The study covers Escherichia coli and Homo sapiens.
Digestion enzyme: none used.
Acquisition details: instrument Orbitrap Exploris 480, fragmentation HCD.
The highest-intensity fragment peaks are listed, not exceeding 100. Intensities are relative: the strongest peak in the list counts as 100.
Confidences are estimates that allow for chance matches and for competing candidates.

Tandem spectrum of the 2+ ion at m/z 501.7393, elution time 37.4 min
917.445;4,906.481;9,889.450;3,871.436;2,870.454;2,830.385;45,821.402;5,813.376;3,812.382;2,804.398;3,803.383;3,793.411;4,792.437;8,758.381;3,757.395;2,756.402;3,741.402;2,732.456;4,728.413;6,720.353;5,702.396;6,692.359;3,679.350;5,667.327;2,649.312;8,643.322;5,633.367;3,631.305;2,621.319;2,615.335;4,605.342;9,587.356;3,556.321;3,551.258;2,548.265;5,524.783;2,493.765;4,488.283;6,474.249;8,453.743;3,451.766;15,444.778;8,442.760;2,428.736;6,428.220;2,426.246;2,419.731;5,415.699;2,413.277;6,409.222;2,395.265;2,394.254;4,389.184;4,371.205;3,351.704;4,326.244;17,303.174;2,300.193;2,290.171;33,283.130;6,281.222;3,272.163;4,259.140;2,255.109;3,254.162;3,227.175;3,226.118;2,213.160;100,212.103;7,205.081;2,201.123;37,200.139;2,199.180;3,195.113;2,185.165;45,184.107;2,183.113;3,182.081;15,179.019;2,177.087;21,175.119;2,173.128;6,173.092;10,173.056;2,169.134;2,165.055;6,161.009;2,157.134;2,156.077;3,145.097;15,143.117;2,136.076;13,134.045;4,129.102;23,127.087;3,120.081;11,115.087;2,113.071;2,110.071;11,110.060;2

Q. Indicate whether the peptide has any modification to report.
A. Nope.

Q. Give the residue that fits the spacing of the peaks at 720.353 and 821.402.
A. A gap of 101.049 fits threonine (T), residue mass 101.048.

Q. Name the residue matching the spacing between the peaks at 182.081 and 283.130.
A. Taking the difference yields 101.049, in agreement with threonine (T), residue mass 101.048.

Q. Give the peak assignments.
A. 136.076 imm Y, 145.097 a2, 173.092 b2, 182.081 y1, 283.130 y2, 409.222 b4-17, 415.699 y6^2, 426.246 b4, 692.359 a6, 720.353 b6, 803.383 b7-18, 812.382 y6-18, 821.402 b7, 830.385 y6

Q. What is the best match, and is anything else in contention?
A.
1) ATPRYMTY	fairly high

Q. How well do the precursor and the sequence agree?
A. 0.0 ppm, based on a calculated m/z of 501.7393.